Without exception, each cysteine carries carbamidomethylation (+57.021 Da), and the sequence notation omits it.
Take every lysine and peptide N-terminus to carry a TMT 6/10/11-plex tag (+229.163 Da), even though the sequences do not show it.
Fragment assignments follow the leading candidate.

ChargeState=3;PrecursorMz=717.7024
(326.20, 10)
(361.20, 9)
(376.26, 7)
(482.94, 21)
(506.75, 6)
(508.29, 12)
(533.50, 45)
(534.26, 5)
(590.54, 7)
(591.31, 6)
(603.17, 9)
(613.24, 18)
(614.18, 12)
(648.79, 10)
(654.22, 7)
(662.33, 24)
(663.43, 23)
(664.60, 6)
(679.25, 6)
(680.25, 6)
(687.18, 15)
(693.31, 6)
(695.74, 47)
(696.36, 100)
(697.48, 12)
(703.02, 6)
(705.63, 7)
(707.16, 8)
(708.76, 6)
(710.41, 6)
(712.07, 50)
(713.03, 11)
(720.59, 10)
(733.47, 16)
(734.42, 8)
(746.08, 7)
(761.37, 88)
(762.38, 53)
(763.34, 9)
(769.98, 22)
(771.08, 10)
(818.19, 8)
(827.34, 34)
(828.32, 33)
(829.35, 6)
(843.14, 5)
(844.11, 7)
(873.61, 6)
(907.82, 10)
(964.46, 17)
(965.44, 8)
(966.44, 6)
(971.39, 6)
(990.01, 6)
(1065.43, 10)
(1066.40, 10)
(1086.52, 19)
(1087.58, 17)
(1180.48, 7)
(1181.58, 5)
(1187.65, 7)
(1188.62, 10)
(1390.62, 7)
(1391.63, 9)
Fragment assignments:
ion	m/z
b1+	361.20
y7++	482.94
b2+	508.29
y8++	533.50
y4+	613.24
b4+	662.33
y11++	695.74
b11++	720.59
b5+	761.37
b5+ 13C	762.38
b12++	769.98
y6+	827.34
b14++	907.82
y7+	964.46
y7+ 13C	965.44
b7+	971.39
y8+	1065.43
b8+	1086.52
b8+ 13C	1087.58
y9+	1180.48
y9+ 13C	1181.58
b9+	1187.65
y11+	1390.62
Interpretation: MFPGVPLDTHDVFQYR (prob. 99%)
Molecular formula: C97[13C]4H148N23[15N]O26S; Calculated monoisotopic mass: 2150.0822 Da; Matched intensity: 50%; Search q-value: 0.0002; Source protein: Matrix metalloproteinase-9 (MMP9, P14780); Position in protein: 653-668; Species: Homo sapiens; Precursor neutral mass: 2150.085 Da; Residues the ladder does not order: P3-G4, P6-L7, F13-Q14, Y15-R16

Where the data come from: Species of origin: Homo sapiens. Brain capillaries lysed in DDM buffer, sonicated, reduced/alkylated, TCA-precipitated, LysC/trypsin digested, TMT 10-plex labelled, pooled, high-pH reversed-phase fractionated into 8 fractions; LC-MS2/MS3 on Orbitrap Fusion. Proteins were digested with trypsin. Recorded with CID fragmentation (instrument: Orbitrap Fusion). Fragment m/z values are accurate only to about 0.5.